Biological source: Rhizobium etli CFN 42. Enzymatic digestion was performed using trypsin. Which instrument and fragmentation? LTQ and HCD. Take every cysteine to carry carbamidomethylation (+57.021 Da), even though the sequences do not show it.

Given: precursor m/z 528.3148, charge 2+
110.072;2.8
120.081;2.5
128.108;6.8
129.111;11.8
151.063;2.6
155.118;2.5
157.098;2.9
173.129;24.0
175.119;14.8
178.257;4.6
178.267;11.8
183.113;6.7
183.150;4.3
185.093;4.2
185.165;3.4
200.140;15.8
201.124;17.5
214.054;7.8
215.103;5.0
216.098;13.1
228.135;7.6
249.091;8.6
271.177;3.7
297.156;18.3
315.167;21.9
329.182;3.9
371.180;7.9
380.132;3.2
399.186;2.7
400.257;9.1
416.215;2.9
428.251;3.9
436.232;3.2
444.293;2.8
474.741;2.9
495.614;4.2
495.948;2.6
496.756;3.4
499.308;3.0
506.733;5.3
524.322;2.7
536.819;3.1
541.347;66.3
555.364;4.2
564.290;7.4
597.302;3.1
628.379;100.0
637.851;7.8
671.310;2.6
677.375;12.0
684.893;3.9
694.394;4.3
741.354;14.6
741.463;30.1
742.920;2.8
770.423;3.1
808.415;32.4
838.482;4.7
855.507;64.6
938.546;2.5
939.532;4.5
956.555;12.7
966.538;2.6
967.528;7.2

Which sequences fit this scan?
VTNISPGIVR
Posterior probability: 99%
Alternative assignments: none

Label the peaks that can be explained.
175.119: y1; 444.293: y4; 541.347: y5; 271.177: y5²⁺; 628.379: y6; 741.463: y7; 855.507: y8; 956.555: y9; 201.124: b2; 315.167: b3; 428.251: b4; 524.322: y5-NH3; 838.482: y8-NH3; 938.546: y9-H2O; 939.532: y9-NH3; 183.113: b2-H2O; 297.156: b3-H2O; 173.129: a2; 400.257: a4; 157.098: internal SP-CO; 185.093: internal SP; 200.140: internal NI-CO; 216.098: internal TN; 228.135: internal NI; 329.182: internal TNI; 416.215: internal TNIS
Probably co-isolated: TM(ox)MLQNFR, charge 2, m/z 528.75; its peaks: 249.091: b2; 380.132: b3; 436.232: y3; 564.290: y4; 677.375: y5; 808.415: y6